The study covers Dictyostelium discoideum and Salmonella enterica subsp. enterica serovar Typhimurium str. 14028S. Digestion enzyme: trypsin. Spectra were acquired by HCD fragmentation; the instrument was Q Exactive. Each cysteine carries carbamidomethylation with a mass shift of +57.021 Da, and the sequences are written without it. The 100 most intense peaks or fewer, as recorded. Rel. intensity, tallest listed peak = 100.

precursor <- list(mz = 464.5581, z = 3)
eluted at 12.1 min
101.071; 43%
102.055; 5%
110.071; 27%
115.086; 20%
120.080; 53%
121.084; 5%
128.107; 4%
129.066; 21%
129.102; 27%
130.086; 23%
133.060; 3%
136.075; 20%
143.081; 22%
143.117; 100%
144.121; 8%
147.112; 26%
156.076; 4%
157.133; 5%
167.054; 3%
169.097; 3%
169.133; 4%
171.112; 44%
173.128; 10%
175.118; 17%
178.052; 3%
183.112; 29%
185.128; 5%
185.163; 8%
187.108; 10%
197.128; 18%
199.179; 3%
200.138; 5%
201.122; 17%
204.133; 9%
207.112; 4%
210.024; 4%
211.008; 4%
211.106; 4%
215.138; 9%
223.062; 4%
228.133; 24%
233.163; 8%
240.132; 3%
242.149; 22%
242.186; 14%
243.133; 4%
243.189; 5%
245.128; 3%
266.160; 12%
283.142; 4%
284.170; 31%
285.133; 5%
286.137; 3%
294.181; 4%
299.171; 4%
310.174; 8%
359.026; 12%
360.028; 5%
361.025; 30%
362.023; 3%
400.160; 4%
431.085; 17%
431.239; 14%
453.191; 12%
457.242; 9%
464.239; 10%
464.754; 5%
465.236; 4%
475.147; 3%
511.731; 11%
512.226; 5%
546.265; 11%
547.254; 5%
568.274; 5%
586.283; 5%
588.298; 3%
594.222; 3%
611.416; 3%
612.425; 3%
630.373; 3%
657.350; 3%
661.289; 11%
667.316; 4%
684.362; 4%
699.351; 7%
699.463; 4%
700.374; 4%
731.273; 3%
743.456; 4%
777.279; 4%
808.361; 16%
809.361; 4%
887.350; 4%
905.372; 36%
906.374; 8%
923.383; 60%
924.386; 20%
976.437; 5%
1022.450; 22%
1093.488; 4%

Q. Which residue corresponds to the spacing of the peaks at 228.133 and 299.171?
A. The residue matching the gap of 71.038 is alanine (A), residue mass 71.037.

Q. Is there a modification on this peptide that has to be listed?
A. Yes. Modification(s): formylation on S7.

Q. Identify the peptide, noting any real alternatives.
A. GAVAAVS[+27.9949]FDDFHK
Conf.: fairly confident
Could also be: -

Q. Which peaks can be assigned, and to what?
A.
y1 147.112
y2 284.170
y3 431.239
y4 546.265
y5 661.289
y6 808.361
y7 923.383
y8 1022.450
y8++ 511.731
y9 1093.488
y9++ 547.254
b2 129.066
b3 228.133
b4 299.171
y1-H2O 129.102
y1-NH3 130.086
y2-H2O 266.160
y7-H2O 905.372
y7-H2O++ 453.191
a2 101.071
a3 200.138
internal AA-CO 115.086
internal AA 143.081
internal AV-CO 143.117
internal AV 171.112
internal AVA 242.149
internal FH 285.133
internal AVS[+27.9949] 286.137
internal DFH 400.160
immonium H 110.071
immonium F 120.080
immonium F iso1 121.084
internal AV-CO iso1 144.121
y6 iso1 809.361
y7-H2O iso1 906.374
y7 iso1 924.386

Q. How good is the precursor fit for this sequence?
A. Using the theoretical m/z of 464.5579, one obtains an error of +0.5 ppm.

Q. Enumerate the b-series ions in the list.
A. b2, b3 and b4.